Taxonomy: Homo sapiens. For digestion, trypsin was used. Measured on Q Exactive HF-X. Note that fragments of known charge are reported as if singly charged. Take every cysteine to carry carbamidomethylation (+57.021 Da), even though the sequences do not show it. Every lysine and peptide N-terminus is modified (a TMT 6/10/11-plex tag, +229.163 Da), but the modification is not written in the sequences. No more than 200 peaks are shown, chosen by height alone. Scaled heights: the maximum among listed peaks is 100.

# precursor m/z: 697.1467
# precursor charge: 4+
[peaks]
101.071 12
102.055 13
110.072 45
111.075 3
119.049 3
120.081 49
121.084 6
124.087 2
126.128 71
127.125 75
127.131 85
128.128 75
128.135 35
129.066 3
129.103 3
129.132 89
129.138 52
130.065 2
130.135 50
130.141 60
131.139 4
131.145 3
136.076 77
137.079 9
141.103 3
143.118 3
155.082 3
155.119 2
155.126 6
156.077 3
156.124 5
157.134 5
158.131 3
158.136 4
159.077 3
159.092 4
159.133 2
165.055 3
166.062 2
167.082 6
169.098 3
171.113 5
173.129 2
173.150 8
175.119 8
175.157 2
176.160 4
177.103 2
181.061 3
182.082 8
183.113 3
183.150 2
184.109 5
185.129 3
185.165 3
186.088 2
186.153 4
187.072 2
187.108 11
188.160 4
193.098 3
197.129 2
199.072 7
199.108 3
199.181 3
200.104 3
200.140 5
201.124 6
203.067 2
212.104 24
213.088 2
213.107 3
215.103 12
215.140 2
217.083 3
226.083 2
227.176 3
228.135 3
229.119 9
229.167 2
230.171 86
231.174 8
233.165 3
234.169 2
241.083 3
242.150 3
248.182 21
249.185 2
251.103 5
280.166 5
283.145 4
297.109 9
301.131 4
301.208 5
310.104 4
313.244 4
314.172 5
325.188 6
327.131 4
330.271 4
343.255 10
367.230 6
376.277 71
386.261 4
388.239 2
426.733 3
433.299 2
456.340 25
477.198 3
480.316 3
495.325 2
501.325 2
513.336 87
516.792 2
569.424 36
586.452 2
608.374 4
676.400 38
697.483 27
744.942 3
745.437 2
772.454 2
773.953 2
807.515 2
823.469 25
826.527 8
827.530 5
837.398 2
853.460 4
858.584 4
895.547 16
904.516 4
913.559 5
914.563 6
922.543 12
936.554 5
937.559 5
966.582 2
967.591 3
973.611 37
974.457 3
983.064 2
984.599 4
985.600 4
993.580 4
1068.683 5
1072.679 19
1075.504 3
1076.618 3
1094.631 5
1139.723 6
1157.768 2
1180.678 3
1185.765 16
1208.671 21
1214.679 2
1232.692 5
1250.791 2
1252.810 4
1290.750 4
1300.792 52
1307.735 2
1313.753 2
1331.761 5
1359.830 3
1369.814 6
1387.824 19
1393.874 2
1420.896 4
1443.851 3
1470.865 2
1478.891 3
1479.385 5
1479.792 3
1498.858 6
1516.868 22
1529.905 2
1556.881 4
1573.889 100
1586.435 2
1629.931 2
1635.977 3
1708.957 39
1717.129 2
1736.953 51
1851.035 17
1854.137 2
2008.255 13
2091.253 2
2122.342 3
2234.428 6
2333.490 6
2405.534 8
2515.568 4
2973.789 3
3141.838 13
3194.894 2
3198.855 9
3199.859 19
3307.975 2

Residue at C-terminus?
K, lysine.

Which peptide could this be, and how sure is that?
1) ASIKDVLDSEGYLLFYHK | 0.99

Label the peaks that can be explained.
102.055 -> imm E; 110.072 -> imm H; 111.075 -> imm H isotope; 120.081 -> imm F; 121.084 -> imm F isotope; 126.128 -> reporter; 127.125 -> reporter; 127.131 -> reporter; 128.128 -> reporter; 128.135 -> reporter; 129.132 -> reporter; 129.138 -> reporter; 130.135 -> reporter; 130.141 -> reporter; 131.139 -> reporter; 131.145 -> reporter; 136.076 -> imm Y; 137.079 -> imm Y isotope; 159.077 -> internal EG-CO; 173.129 -> internal SI-CO; 183.113 -> internal SI-H2O; 187.072 -> internal EG; 187.108 -> internal DV-CO; 199.072 -> internal SE-H2O; 199.181 -> internal LL-CO; 201.124 -> internal SI; 203.067 -> internal DS; 215.103 -> internal DV; 217.083 -> internal SE; 227.176 -> internal LL; 229.119 -> internal LD; 230.171 -> whole tag; 231.174 -> whole tag isotope; 301.131 -> internal YH; 301.208 -> b1; 376.277 -> y1; 388.239 -> b2; 495.325 -> y2-H2O; 501.325 -> b3; 513.336 -> y2; 676.400 -> y3; 823.469 -> y4; 858.584 -> b4; 936.554 -> y5; 937.559 -> y5 isotope; 973.611 -> b5; 1072.679 -> b6; 1157.768 -> a7; 1185.765 -> b7; 1300.792 -> b8; 1359.830 -> a9; 1369.814 -> b9-H2O; 1387.824 -> b9; 1498.858 -> b10-H2O; 1516.868 -> b10; 1573.889 -> b11; 1708.957 -> a12; 1736.953 -> b12

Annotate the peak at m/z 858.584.
m/z 858.584 corresponds to b4, i.e. the first 4 residues (ASIK), charge 1+.

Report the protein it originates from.
Ubiquitin carboxyl-terminal hydrolase 27 (USP27X, A6NNY8), residues 403 to 420; number of other genes with the same peptide: 1.

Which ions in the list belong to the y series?
y1, y2, y3, y4 and y5.

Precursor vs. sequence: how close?
Theoretical m/z 697.1490; mass error -3.4 ppm.